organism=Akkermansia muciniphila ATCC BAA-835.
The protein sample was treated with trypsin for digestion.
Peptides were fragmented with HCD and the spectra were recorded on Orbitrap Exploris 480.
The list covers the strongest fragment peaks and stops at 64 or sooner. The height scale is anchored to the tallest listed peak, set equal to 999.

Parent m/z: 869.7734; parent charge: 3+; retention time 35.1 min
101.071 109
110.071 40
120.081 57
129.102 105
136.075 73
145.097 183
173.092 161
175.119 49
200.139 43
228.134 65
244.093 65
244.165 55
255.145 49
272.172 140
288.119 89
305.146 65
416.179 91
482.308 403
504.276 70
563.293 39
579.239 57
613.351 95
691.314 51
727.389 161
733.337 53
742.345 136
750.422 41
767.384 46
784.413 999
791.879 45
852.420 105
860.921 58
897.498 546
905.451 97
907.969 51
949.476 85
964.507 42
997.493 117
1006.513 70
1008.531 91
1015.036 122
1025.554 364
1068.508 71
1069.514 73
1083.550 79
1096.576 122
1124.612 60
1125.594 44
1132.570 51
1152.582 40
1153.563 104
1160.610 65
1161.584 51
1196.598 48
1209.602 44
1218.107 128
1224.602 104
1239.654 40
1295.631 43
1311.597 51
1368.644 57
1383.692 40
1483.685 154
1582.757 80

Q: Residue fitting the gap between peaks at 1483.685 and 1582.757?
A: It works out to 99.072, which fits valine (V) (residue mass 99.068).

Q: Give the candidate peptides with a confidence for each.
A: TADQYTIRGFAGSDVQIGNMPLPR
Confidence: 99%

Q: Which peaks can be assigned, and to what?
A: immonium Q at 101.071, immonium F at 120.081, immonium Y at 136.075, a2 at 145.097, b2 at 173.092, y1 at 175.119, internal-VQ-CO at 200.139, internal-VQ at 228.134, internal-DQ at 244.093, y2-NH3 at 255.145, y2 at 272.172, b3 at 288.119, b4 at 416.179, y4 at 482.308, b5 at 579.239, y5 at 613.351, y6 at 727.389, b14-H2O^2 at 733.337, b14^2 at 742.345, y7-NH3 at 767.384, y7 at 784.413, b15^2 at 791.879, y8 at 897.498, y17^2 at 907.969, b8 at 949.476, y18^2 at 964.507, y9-NH3 at 1008.531, y19^2 at 1015.036, y9 at 1025.554, y20^2 at 1096.576, y10 at 1124.612, b10 at 1153.563, y21^2 at 1160.610, a11 at 1196.598, y22-NH3^2 at 1209.602, y22^2 at 1218.107, b11 at 1224.602, y11 at 1239.654, b13 at 1368.644, y13 at 1383.692, b14 at 1483.685, b15 at 1582.757

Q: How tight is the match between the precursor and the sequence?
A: Calc. m/z 869.7710, error +2.8 ppm.

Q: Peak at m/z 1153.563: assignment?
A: m/z 1153.563, ion b10, the first 10 residues (TADQYTIRGF), charge 1+.